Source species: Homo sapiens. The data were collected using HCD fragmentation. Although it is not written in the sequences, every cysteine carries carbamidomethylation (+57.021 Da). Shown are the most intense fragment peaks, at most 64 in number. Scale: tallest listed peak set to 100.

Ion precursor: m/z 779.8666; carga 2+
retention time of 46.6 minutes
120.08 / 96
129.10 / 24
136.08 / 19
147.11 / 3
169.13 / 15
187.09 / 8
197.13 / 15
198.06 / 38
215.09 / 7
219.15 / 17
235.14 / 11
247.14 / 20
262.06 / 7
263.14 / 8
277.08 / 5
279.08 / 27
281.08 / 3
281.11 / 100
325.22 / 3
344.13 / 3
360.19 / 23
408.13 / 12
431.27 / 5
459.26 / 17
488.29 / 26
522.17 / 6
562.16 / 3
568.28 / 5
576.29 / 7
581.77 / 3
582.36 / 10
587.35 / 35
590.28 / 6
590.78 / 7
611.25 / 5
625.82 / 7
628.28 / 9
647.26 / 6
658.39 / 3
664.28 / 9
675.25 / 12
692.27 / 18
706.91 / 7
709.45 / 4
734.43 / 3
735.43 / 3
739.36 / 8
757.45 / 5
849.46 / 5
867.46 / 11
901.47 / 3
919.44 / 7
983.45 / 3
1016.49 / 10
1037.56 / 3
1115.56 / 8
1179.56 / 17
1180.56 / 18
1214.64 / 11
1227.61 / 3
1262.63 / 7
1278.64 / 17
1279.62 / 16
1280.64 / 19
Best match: MM(+15.99)ENGIKPVYVFD (leaning); else M(+15.99)MENGIKPVYVFD (doubtful)
Organism: Homo sapiens
Precursor neutral mass: 1557.719 Da
Peak identities for the leading candidate: Imm-F 120.08, Imm-Y 136.08, internal-PV-CO 169.13, internal-PV 197.13, b2-CH4SO 215.09, internal-VF-CO 219.15, internal-VY-CO 235.14, internal-VF 247.14, internal-VY 263.14, internal-M(+15.99)E 277.08, b2 279.08, y2 281.11, internal-KPV 325.22, b3-CH4SO 344.13, internal-PVY 360.19, b3 408.13, internal-PVYV 459.26, internal-KPVY 488.29, b4 522.17, b5-NH3 562.16, b10-NH3++ 581.77, b10++ 590.28, b10++ M+1 590.78, b6-CH4SO 628.28, a6 664.28, b6-NH3 675.25, b6 692.27, y6 739.36, y7 867.46, b9 1016.49, y9 1037.56, b10 1179.56, b10 M+1 1180.56, y11-H2O 1262.63